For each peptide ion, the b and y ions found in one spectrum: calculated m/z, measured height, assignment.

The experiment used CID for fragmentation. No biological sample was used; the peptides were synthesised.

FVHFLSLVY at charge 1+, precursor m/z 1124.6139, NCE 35
384.2030 23 b3
394.2336 1 y3
481.2657 1 y4
531.2714 32 b4
594.3497 1 y5
644.3555 85 b5
731.3875 82 b6
741.4182 5 y6
844.4716 303 b7
878.4771 29 y7
943.5400 999 b8
977.5455 1 y8

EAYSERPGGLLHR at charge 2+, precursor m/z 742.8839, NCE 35
312.1779 56 y2
364.1503 20 b3
368.6667 13 b6 2+
375.2245 17 y7 2+
417.1931 101 b7 2+
425.2619 51 y3
445.7038 18 b8 2+
451.1823 15 b4
453.2750 420 y8 2+
474.2145 5 b9 2+
517.7963 35 y9 2+
538.3460 28 y4
561.3123 84 y10 2+
580.2249 30 b5
587.2986 37 b11 2+
595.3674 70 y5
642.8440 79 y11 2+
652.3889 61 y6
655.8280 76 b12 2+
678.3625 999 y12 2+
736.3260 190 b6
749.4417 604 y7
833.3788 13 b7
890.4003 15 b8
905.5428 18 y8
947.4218 38 b9
1034.5853 2 y9
1060.5059 50 b10
1121.6174 5 y10
1173.5898 231 b11
1284.6808 2 y11
1310.6488 559 b12
1355.7179 6 y12

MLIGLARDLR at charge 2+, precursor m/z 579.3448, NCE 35
175.1190 21 y1
245.1318 7 b2
288.2030 626 y2
358.2159 2 b3
372.2298 1 y6 2+
378.2335 1 b7 2+
400.7405 2 y7 2+
403.2299 5 y3
415.2374 7 b4
457.2825 8 y8 2+
513.8246 6 y9 2+
528.3214 3 b5
559.3311 1 y4
630.3682 3 y5
743.4523 2 y6
755.4597 6 b7
800.4737 9 y7
870.4866 999 b8
913.5578 5 y8
983.5707 20 b9

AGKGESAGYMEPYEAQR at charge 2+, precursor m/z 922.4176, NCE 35
257.1608 1 b3
303.1775 28 y2
314.1823 24 b4
374.2146 110 y3
411.1931 6 b9 2+
443.2249 93 b5
503.2572 63 y4
512.2318 37 y8 2+
530.2569 95 b6
541.2346 2 b11 2+
593.7635 7 y9 2+
601.2940 128 b7
622.2742 10 y10 2+
657.7928 5 y11 2+
658.3155 68 b8
666.3206 30 y5
671.2926 2 b13 2+
701.3088 4 y12 2+
735.8139 7 b14 2+
763.3734 999 y6
771.3325 9 b15 2+
794.3408 26 y14 2+
821.3788 232 b9
835.3618 6 b16 2+
858.3883 336 y15 2+
886.8990 97 y16 2+
892.4159 424 y7
952.4193 136 b10
1023.4564 460 y8
1081.4619 459 b11
1178.5146 14 b12
1186.5198 205 y9
1243.5413 529 y10
1314.5784 175 y11
1341.5780 40 b13
1401.6104 230 y12
1470.6206 101 b14
1530.6530 36 y13
1541.6577 44 b15
1587.6744 144 y14
1669.7163 34 b16

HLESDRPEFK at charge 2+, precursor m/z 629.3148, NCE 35
251.1503 570 b2
291.6295 17 b5 2+
294.1812 261 y2
369.6801 19 b6 2+
380.1928 67 b3
396.2060 36 y6 2+
423.2238 10 y3
467.2249 42 b4
482.7278 110 b8 2+
504.2433 21 y8 2+
520.2766 172 y4
556.2620 154 b9 2+
560.7853 434 y9 2+
582.2518 543 b5
676.3777 570 y5
738.3529 163 b6
791.4046 42 y6
835.4057 33 b7
878.4366 360 y7
964.4483 459 b8
1007.4792 999 y8
1111.5167 152 b9
1120.5634 213 y9

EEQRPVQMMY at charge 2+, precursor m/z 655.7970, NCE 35
182.0812 1 y1
259.0925 8 b2
313.1216 101 y2
370.1903 3 b6 2+
387.1510 11 b3
434.2196 10 b7 2+
444.1621 94 y3
499.7398 164 b8 2+
543.2521 94 b4
565.2601 999 b9 2+
572.2207 67 y4
591.2758 45 y9 2+
640.3049 18 b5
671.2891 4 y5
739.3734 121 b6
768.3419 72 y6
867.4319 132 b7
924.4430 29 y7
998.4724 135 b8
1052.5016 14 y8
1129.5128 172 b9
1181.5442 1 y9

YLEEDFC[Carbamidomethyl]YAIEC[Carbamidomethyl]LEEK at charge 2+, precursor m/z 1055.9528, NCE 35
405.1980 41 y3
406.1973 43 b3
496.2419 1 y8 2+
518.2820 68 y4
535.2399 44 b4
577.7736 3 y9 2+
650.2668 90 b5
678.3127 342 y5
731.3231 12 y11 2+
797.3352 119 b6
807.3553 999 y6
853.3578 16 y13 2+
917.8792 134 y14 2+
920.4393 565 y7
957.3658 160 b7
974.4211 64 y15 2+
991.4765 739 y8
1120.4292 209 b8
1154.5398 577 y9
1191.4663 250 b9
1304.5504 418 b10
1314.5704 666 y10
1433.5930 180 b11
1461.6389 415 y11
1576.6658 334 y12
1593.6237 54 b12
1705.7084 217 y13
1706.7076 138 b13
1834.7510 120 y14
1835.7502 90 b14
1964.7928 65 b15

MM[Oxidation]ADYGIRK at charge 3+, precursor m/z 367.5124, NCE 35
147.1128 18 y1
152.1106 1 y2 2+
208.6526 3 y3 2+
237.1634 14 y4 2+
279.0832 106 b2
303.2139 21 y2
318.6950 999 y5 2+
350.1203 20 b3
376.2085 17 y6 2+
411.7271 371 y7 2+
416.2980 22 y3
465.1472 328 b4
473.3195 54 y4
477.7122 26 b8 2+
485.2448 449 y8 2+
628.2106 5 b5
636.3828 30 y5
685.2320 5 b6
751.4097 6 y6
798.3161 1 b7
822.4468 1 y7
969.4822 1 y8

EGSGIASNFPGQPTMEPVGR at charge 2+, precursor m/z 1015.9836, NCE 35
331.1248 5 b4
331.2088 5 y3
428.2616 193 y4
444.2089 14 b5
515.2460 14 b6
536.2662 4 y10 2+
557.3042 101 y5
584.7926 50 y11 2+
602.2780 13 b7
658.3268 15 y12 2+
688.3447 66 y6
715.3483 5 y13 2+
716.3210 26 b8
758.8643 12 y14 2+
789.3923 24 y7
794.3828 36 y15 2+
850.9249 22 y16 2+
863.3893 142 b9
879.4356 25 y17 2+
886.4451 928 y8
951.4623 47 y19 2+
960.4421 40 b10
1014.5037 2 y9
1017.4636 2 b11
1071.5251 79 y10
1145.5222 230 b12
1168.5779 999 y11
1242.5750 4 b13
1315.6464 181 y12
1343.6227 22 b14
1429.6892 113 y13
1474.6631 77 b15
1516.7213 177 y14
1587.7584 107 y15
1603.7057 167 b16
1700.7584 2 b17
1700.8424 2 y16
1799.8269 33 b18
1856.8484 15 b19
1901.9175 3 y19